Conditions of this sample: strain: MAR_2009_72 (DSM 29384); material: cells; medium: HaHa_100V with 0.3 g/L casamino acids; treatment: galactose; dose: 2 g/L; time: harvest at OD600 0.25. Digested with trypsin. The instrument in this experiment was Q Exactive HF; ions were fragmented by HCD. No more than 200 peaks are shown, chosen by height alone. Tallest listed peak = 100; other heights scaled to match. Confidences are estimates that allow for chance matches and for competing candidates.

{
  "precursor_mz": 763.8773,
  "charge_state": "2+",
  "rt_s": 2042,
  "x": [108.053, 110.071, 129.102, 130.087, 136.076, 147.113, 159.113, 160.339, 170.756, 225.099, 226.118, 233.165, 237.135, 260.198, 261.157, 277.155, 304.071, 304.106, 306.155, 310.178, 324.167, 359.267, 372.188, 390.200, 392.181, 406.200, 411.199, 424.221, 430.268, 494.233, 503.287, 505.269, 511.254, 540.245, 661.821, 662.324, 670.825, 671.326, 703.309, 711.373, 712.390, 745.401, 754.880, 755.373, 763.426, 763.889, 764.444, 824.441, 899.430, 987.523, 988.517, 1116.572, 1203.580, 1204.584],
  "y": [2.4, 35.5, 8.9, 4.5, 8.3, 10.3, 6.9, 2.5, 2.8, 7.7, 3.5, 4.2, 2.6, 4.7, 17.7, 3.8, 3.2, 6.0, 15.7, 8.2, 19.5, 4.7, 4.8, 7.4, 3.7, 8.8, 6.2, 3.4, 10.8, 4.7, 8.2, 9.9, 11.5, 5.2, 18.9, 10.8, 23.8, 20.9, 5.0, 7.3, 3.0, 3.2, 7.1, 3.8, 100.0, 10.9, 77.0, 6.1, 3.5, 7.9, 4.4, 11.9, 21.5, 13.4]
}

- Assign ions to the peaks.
  110.071: H immonium
670.825: y11^2
1203.580: y10
671.326: y11^2+i
324.167: b3
661.821: y11-H2O^2
306.155: b3-H2O
1204.584: y10+i
1116.572: y9
511.254: y4
662.324: y11-H2O^2+i
147.113: y1
129.102: y1-H2O
406.200: int EYL
136.076: Y immonium
310.178: y2
987.523: y8
225.099: int HS
711.373: y6
754.880: prec-H2O^2
159.113: a2
411.199: b4
824.441: y7
540.245: b5
703.309: b6
494.233: y4-NH3
130.087: y1-NH3
277.155: int YL
899.430: b8-H2O
424.221: y3
237.135: int VH

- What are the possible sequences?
  SVHSEYLTVSNYK [high]

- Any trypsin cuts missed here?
  Missed cleavages: none.

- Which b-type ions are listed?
  b3, b4, b5 and b6.

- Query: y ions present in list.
  y1, y2, y3, y4, y6, y7, y8, y9, y10 and y11.